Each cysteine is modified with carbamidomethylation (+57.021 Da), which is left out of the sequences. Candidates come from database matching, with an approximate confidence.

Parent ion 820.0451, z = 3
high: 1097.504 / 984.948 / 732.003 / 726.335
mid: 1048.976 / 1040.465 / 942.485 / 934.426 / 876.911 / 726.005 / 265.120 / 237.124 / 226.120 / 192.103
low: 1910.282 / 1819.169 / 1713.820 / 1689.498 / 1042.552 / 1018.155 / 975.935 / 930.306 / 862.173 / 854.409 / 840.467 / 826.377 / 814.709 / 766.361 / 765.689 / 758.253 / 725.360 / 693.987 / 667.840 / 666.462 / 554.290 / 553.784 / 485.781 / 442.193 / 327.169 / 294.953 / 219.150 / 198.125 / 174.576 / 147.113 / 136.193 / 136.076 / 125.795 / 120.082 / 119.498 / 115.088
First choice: YTPQTDTSDDLDRPSEEVFSR (0.99)
Monoisotopic mass: 2457.0932 Da
Precursor mass error: +8.2 ppm
Backbone bonds with an ion: 10 of 20
From protein: Reticulophagy regulator 1 (RETREG1, Q9H6L5)
Position in protein: 325-345
Neutral mass: 2457.113 Da
Residues whose order the peaks leave open: S8-D9, L11-D12, R13-R21
Peak assignments: 732.003 -> y19³⁺; 984.948 -> y17²⁺; 1097.504 -> y19²⁺; 226.120 -> int PQ; 237.124 -> a2; 876.911 -> y15²⁺; 934.426 -> y16²⁺; 265.120 -> b2; 1048.976 -> y18²⁺; 1040.465 -> y18-NH3²⁺; 667.840 -> y11²⁺; 826.377 -> y14²⁺; 725.360 -> y12²⁺; 136.076 -> imm(Y); 765.689 -> y20³⁺; 975.935 -> y17-H2O²⁺; 198.125 -> int PQ-CO; 327.169 -> int TPQ; 442.193 -> int PQTD; 120.082 -> imm(F); 553.784 -> y9²⁺

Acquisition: Sample species: Homo sapiens. Fragmentation | HCD.